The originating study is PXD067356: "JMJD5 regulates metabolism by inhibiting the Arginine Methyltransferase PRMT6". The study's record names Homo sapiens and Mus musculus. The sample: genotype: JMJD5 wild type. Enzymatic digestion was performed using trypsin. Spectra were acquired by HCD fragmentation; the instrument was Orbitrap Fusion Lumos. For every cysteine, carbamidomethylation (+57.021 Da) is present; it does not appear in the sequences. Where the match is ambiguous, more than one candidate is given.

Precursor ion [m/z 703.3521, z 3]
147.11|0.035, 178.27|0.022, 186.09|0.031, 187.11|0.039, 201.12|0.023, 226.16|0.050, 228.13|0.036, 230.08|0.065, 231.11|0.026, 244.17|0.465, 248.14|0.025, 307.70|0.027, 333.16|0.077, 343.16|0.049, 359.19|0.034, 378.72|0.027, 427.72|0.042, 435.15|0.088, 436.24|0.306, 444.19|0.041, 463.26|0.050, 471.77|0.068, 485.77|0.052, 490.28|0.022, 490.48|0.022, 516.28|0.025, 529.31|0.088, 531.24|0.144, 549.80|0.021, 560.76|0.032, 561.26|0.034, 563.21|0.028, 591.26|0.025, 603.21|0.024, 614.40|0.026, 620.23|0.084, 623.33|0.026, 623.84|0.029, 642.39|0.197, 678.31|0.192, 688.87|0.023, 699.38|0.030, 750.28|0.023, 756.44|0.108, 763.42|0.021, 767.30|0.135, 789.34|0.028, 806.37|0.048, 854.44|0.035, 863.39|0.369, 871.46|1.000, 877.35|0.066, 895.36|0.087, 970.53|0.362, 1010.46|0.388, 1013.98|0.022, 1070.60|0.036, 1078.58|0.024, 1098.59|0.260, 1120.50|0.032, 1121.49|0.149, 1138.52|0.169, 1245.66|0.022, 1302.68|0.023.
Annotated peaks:
147.11,y1
186.09,GQ internal
201.12,SL internal
226.16,y2-H2O
228.13,LN internal
230.08,ND internal
244.17,y2
333.16,QFG internal
343.16,LND internal
359.19,y3
378.72,b7^2
427.72,b8-NH3^2
435.15,FGDD internal
436.24,b8^2
485.77,b9^2
529.31,b5
531.24,y5
549.80,b10^2
560.76,y10-H2O^2
561.26,y10-H2O^2 isotope
614.40,a6
623.33,b11^2
623.84,b11^2 isotope
642.39,b6
678.31,y6
756.44,b7
789.34,y7-NH3
806.37,y7
854.44,b8-NH3
863.39,y8
871.46,b8
970.53,b9
1010.46,y9
1070.60,a10
1098.59,b10
1120.50,y10-H2O
1121.49,y10-NH3
1138.52,y10
1245.66,b11
1302.68,b12
Proposed sequence: TARSLLNDVQFGQFGDDPK, probability 99%
Modifications: none
Formula: C92H142N26O31
Mass error: +0.5 ppm
Share of listed intensity explained: 84%
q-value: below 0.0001
Order not shown by the fragments: T1-L5, G15-D16